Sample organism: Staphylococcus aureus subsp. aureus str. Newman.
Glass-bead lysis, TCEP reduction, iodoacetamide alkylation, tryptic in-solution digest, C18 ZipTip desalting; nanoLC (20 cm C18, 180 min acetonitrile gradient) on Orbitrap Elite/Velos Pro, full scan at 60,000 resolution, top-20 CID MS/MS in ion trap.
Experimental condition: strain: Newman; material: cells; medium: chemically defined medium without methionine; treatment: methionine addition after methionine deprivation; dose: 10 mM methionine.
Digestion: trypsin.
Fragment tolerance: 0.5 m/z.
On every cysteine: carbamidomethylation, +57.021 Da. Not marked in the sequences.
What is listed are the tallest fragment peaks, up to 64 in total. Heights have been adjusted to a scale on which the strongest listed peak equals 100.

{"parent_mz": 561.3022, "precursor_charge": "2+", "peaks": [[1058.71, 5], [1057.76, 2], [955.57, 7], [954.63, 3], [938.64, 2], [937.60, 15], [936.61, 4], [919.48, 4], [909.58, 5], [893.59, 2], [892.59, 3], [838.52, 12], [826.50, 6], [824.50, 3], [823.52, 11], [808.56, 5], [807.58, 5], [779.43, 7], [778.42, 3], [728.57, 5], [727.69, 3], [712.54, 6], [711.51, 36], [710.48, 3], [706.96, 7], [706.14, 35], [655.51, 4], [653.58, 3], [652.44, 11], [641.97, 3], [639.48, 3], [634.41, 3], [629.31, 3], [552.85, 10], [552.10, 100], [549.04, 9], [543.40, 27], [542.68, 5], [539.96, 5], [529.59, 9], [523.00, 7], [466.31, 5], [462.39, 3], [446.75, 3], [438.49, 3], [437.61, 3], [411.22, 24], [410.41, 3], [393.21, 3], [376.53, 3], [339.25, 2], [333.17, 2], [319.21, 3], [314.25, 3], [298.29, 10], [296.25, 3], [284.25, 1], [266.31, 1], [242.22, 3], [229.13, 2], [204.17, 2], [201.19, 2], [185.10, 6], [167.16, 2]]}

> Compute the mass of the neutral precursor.
1120.590 Da, calculated as (m/z − 1.00728) × 2.

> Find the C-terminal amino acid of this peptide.
That is arginine (R).

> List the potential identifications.
R(+10)EDLQWVR(+10), 99%

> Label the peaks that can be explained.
{"552.10": "precursor-H2O++", "711.51": "y5+", "411.22": "b3+", "937.60": "b7+", "838.52": "b6+", "652.44": "b5+", "955.57": "y7+", "826.50": "y6+", "185.10": "y1+", "712.54": "y5+ isotope", "909.58": "a7+", "919.48": "b7-H2O+", "393.21": "b3-H2O+", "634.41": "b5-H2O+", "296.25": "b2+", "653.58": "b5+ isotope", "167.16": "y1-H2O+", "284.25": "y2+", "266.31": "y2-H2O+"}